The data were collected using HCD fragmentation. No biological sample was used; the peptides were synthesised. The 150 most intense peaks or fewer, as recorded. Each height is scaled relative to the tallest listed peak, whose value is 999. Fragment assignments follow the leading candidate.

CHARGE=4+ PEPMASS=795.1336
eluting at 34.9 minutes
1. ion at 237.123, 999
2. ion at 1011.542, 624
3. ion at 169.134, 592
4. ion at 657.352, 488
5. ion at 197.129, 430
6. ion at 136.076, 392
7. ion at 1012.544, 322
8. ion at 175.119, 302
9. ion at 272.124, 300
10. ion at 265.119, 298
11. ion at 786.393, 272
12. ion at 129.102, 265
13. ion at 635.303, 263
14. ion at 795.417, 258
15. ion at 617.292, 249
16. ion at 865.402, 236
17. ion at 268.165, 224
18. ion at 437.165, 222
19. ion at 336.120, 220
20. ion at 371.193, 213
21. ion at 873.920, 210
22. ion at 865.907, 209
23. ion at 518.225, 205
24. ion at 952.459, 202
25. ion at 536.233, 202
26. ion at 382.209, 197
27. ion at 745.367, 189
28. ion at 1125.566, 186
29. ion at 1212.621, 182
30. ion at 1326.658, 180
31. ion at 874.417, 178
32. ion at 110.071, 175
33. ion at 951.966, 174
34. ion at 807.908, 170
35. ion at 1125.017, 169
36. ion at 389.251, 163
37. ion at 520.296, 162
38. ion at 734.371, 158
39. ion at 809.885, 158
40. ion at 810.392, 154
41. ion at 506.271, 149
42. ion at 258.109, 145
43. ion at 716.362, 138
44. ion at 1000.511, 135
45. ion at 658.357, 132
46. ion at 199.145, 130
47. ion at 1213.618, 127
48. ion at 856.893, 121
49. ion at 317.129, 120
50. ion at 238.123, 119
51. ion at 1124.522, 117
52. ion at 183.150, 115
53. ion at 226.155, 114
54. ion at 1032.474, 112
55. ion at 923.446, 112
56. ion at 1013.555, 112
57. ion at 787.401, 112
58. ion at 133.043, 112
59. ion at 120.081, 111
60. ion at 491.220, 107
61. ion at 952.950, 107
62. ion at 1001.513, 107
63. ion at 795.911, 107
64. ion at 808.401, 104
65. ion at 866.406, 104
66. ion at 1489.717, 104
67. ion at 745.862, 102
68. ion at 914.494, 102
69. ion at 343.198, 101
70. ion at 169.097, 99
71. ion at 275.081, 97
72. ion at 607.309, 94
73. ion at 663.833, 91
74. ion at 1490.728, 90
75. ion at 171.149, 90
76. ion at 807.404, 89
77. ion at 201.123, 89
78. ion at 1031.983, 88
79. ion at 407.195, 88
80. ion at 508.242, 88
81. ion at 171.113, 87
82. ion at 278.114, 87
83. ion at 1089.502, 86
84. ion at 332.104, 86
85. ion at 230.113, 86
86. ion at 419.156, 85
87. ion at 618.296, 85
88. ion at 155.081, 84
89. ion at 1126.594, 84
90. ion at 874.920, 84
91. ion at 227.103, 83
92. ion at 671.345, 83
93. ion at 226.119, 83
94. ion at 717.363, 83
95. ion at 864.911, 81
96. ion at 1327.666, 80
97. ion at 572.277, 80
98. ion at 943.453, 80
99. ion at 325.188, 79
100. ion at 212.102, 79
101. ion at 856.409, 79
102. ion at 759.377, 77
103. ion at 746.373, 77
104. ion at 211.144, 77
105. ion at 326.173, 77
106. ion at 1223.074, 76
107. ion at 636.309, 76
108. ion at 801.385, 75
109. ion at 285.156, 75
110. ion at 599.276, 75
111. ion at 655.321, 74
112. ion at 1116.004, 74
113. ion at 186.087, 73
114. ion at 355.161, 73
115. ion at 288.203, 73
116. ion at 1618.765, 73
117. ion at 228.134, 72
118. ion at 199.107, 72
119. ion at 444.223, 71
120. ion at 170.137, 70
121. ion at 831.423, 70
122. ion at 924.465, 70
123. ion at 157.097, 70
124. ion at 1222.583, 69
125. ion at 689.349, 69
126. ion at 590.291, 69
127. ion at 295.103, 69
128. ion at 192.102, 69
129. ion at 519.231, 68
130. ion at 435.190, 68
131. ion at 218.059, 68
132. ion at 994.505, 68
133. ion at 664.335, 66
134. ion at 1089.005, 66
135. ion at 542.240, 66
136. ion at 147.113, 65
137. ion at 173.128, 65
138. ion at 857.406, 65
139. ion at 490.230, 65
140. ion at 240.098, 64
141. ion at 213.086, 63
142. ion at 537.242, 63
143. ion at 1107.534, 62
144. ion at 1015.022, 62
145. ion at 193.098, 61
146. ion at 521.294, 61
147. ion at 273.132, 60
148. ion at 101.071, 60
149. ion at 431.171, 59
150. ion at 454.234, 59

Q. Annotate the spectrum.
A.
m/z 101.071: Imm-Q
m/z 110.071: Imm-H
m/z 129.102: int(GV-CO)
m/z 133.043: Imm-C(cam)
m/z 136.076: Imm-Y
m/z 157.097: int(GV)
m/z 169.134: int(VP-CO)
m/z 170.137: int(VP-CO) isotope
m/z 171.113: int(VA)
m/z 171.149: int(VV-CO)
m/z 175.119: y(1)
m/z 186.087: int(AN)
m/z 197.129: int(VP)
m/z 199.145: int(VV)
m/z 212.102: int(NP)
m/z 218.059: int(C[Carbamidomethyl]G)
m/z 226.155: int(PK)
m/z 228.134: int(VQ)
m/z 230.113: int(QE-CO)
m/z 237.123: a(2)
m/z 240.098: int(QE-H2O)
m/z 258.109: int(QE)
m/z 265.119: b(2)
m/z 268.165: int(PVA)
m/z 272.124: int(GDV)
m/z 275.081: int(NC[Carbamidomethyl])
m/z 278.114: int(YN)
m/z 285.156: int(VAN)
m/z 288.203: y(2)
m/z 317.129: int(C[Carbamidomethyl]GV)
m/z 332.104: int(NC[Carbamidomethyl]G)
m/z 336.120: int(YGD)
m/z 371.193: int(GDVV)
m/z 382.209: int(PVAN)
m/z 389.251: y(3)
m/z 419.156: b(4)-H2O
m/z 431.171: int(NC[Carbamidomethyl]GV)
m/z 435.190: int(YGDV)
m/z 437.165: b(4)
m/z 506.271: y(8)++
m/z 508.242: a(5)
m/z 518.225: b(5)-H2O
m/z 519.231: b(5)-H2O isotope
m/z 520.296: y(4)
m/z 536.233: b(5)
m/z 542.240: int(PVANC[Carbamidomethyl])
m/z 607.309: a(6)
m/z 617.292: b(6)-H2O
m/z 618.296: b(6)-H2O isotope
m/z 635.303: b(6)
m/z 636.309: b(6) isotope
m/z 655.321: y(11)-NH3++
m/z 657.352: y(5)
m/z 658.357: y(5) isotope
m/z 663.833: y(11)++
m/z 664.335: y(11)++ isotope
m/z 716.362: b(7)-H2O
m/z 717.363: b(7)-H2O isotope
m/z 734.371: b(7)
m/z 745.367: y(12)++
m/z 745.862: y(12)++ isotope
m/z 786.393: y(6)
m/z 787.401: y(6) isotope
m/z 801.385: y(13)-NH3++
m/z 809.885: y(13)++
m/z 810.392: y(13)++ isotope
m/z 831.423: b(8)
m/z 864.911: y(14)-H2O++
m/z 865.402: y(14)-NH3++
m/z 865.907: y(14)-NH3++ isotope
m/z 866.406: y(14)-NH3++ 2nd isotope
m/z 873.920: y(14)++
m/z 874.417: y(14)++ isotope
m/z 874.920: y(14)++ 2nd isotope
m/z 914.494: y(7)
m/z 923.446: y(15)++
m/z 943.453: y(16)-NH3++
m/z 951.966: y(16)++
m/z 994.505: y(8)-NH3
m/z 1011.542: y(8)
m/z 1012.544: y(8) isotope
m/z 1013.555: y(8) 2nd isotope
m/z 1031.983: y(17)++
m/z 1089.005: y(18)++
m/z 1089.502: y(18)++ isotope
m/z 1116.004: y(19)-NH3++
m/z 1124.522: y(19)++
m/z 1125.017: y(19)++ isotope
m/z 1125.566: y(9)
m/z 1212.621: y(10)
m/z 1213.618: y(10) isotope
m/z 1222.583: y(21)++
m/z 1326.658: y(11)
m/z 1327.666: y(11) isotope
m/z 1489.717: y(12)
m/z 1490.728: y(12) isotope
m/z 1618.765: y(13)

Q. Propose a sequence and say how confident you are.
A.
1) TYGDVVVPVANC[Carbamidomethyl]GVQEYNSNPKEHMTLR (very high)

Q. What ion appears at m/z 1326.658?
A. The annotation at m/z 1326.658 is y(11), which stands for the last 11 residues (NSNPKEHMTLR), charge 1+.

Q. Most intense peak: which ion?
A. The peak at m/z 237.123 is the ion a(2), which here means the first 2 residues (TY), charge 1+, minus CO.

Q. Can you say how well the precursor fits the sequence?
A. The calculated m/z equals 795.1328; accordingly, the error equals +1.1 ppm.

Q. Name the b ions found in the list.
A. b2, b4, b5, b6, b7 and b8.